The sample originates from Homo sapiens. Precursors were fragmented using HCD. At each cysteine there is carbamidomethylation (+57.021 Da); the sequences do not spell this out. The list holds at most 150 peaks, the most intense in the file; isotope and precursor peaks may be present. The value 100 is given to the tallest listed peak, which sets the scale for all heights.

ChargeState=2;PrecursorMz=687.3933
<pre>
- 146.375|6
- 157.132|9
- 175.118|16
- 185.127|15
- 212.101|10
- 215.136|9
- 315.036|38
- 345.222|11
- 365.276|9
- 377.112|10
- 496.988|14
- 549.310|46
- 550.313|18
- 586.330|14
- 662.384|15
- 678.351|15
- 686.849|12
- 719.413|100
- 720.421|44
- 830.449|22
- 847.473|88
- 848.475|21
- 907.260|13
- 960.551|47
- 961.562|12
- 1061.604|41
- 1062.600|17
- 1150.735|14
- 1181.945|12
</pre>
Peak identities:
175.118	y1 +R
345.222	y3 +GI
549.310	y5 +GF
719.413	y7 +GL
847.473	y8 +Q
960.551	y9 +L
1061.604	y10 +T
185.127	b2 +LA
830.449	y8-17
586.330	y11-18(2+)
157.132	a2
215.136	int TL
550.313	y5+i
720.421	y7+i
848.475	y8+i
961.562	y9+i
1062.600	y10+i
Hits:
#1 LAQTLQGLGFGIR	99%
Modified residues: none
Calculated mass: 1372.7827 Da
Precursor mass error: -7.7 ppm
Share of listed intensity explained: 76%
Bonds covered: 8 of 12
Stretches of unproven order: L1-A2, G7-L8, G9-F10, G11-I12